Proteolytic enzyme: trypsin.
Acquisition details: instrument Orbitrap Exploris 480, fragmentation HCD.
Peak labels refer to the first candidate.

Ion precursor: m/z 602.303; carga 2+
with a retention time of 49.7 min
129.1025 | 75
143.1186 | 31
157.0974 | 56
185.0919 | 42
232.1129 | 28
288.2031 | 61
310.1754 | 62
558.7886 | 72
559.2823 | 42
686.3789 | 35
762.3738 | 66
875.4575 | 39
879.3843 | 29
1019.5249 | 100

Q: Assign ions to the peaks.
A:
310.1754 y2 +YK
762.3738 y6
875.4575 y7 +L
1019.5249 y9 +GS
558.7886 y10²⁺ +P
185.0919 b2 +SP
129.1025 y1-H2O
157.0974 a2

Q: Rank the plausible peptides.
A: SPGSLSLHDYK, 0.99